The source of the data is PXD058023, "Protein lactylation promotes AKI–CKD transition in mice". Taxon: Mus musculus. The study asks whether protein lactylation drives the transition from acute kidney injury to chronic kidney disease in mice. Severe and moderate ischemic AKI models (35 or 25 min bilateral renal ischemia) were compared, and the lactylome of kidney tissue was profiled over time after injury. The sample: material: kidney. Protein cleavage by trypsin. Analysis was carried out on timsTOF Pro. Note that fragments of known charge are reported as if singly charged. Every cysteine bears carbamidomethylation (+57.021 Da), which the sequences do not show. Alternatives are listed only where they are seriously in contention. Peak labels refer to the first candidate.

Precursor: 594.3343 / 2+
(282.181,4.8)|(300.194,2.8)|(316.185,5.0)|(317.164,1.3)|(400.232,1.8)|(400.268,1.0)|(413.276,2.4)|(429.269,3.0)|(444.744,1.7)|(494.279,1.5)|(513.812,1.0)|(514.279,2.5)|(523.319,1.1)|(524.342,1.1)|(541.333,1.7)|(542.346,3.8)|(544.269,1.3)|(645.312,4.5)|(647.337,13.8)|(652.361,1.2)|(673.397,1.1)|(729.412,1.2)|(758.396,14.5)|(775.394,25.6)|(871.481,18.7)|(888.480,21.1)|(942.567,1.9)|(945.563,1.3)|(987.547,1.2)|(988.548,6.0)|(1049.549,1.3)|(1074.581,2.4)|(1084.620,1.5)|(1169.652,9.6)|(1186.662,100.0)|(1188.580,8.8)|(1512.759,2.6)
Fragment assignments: 647.337 y(4)+; 775.394 y(5)+; 888.480 y(6)+; 444.744 y(6)++; 987.547 y(7)+; 494.279 y(7)++; 1074.581 y(8)+; 300.194 b(3)+; 413.276 b(4)+; 541.333 b(5)+; 282.181 b(3)-H2O+; 523.319 b(5)-H2O+; 652.361 b(6)-H2O+
Likeliest peptide: ISVLQEEK(+86.04)R
Reliability: tentative, 45%
Lower-ranked matches: LSVLQEEK(+86.04)R (tentative, 45%)
Precursor neutral mass: 1186.654 Da